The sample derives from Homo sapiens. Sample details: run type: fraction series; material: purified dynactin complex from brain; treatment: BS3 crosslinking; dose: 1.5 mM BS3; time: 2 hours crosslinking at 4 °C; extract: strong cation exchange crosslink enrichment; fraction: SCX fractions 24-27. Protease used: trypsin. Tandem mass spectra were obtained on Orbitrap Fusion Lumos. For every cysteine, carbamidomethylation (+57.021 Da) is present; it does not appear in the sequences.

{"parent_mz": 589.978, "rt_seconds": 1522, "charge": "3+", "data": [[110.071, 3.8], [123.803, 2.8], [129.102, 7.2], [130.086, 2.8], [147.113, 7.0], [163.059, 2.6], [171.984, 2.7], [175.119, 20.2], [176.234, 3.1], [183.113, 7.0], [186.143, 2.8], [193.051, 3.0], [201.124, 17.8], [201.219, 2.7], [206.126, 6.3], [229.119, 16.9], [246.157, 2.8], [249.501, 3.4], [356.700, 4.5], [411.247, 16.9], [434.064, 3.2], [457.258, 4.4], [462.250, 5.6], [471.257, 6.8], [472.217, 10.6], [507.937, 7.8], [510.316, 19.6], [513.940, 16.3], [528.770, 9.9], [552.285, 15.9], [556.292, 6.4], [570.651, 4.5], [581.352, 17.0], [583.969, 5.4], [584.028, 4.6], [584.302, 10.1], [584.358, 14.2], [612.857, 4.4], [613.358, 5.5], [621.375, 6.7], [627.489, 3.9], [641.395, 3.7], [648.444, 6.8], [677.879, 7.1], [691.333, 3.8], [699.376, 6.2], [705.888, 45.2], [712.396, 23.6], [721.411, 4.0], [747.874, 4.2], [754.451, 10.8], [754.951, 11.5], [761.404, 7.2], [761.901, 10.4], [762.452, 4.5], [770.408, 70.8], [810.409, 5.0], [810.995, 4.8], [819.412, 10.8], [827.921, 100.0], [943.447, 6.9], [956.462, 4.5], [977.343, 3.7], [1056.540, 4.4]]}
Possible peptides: {"LDEGLRKEDMAVHVR": 0.99}
Chemical formula: C74H126N24O24S | Backbone bonds with an ion: 11 of 14 | Taxon: Homo sapiens | Order not shown by the fragments: G4-K7
Ions assigned: imm(H) 110.071; y1 175.119; a2 201.124; y3++ 206.126; b2 229.119; y6++ 356.700; y3 411.247; b8-H2O++ 462.250; b8++ 471.257; y4 510.316; y13+++ 513.940; b9++ 528.770; y14+++ 552.285; y5 581.352; p-H2O+++ 583.969; p-NH3+++ 584.302; y12++ 705.888; y6 712.396; b13++ 747.874; y13-H2O++ 761.404; y13-NH3++ 761.901; y13++ 770.408; y14-NH3++ 819.412; y14++ 827.921; y8 956.462; b9 1056.540